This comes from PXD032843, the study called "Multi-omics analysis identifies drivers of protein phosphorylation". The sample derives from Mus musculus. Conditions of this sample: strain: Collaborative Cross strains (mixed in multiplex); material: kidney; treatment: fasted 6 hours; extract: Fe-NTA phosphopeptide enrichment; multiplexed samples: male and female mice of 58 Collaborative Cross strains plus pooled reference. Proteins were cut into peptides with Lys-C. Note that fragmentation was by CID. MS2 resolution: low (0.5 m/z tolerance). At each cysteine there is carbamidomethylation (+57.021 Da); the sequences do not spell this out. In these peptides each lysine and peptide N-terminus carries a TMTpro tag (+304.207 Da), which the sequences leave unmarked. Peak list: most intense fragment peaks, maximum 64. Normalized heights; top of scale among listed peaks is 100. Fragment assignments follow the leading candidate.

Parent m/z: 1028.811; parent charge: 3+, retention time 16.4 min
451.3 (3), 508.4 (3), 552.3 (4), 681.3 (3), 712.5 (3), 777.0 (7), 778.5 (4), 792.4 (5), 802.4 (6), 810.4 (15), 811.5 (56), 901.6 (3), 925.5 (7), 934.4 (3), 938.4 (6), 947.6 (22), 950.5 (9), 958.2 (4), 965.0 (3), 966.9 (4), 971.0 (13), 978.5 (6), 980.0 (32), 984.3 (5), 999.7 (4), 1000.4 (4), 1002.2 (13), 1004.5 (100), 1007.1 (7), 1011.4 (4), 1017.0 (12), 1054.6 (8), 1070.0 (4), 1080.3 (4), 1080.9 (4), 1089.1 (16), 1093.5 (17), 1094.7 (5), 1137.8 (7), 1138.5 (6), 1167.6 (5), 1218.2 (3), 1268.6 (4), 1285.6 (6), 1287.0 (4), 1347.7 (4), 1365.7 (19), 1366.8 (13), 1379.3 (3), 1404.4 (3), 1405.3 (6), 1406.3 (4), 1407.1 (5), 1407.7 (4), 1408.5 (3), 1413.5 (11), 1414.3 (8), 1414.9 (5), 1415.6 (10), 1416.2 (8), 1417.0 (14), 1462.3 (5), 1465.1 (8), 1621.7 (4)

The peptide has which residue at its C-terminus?
Residue: lysine (K).

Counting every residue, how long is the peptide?
Peptide length = 21 residues.

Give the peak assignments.
451.3: y1 | 552.3: y2 | 681.3: y3 | 712.5: b10²⁺ | 777.0: b11²⁺ | 792.4: y4-H2O | 810.4: y4 | 811.5: b12-H3PO4²⁺ | 925.5: y5 | 947.6: y14-H3PO4²⁺ | 950.5: a6 or b14-H2O²⁺ | 966.9: b15-H3PO4²⁺ | 978.5: b6 | 1054.6: y6 | 1089.1: b17-H3PO4²⁺ | 1093.5: b7 | 1094.7: b7+i | 1167.6: y7 | 1218.2: b19-H3PO4²⁺ | 1347.7: y9-H2O | 1365.7: y9 | 1366.8: y9+i | 1621.7: b12-H3PO4

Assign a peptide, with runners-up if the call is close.
  NSSQQEDSSRES(ph)PTLEDEETK (0.95)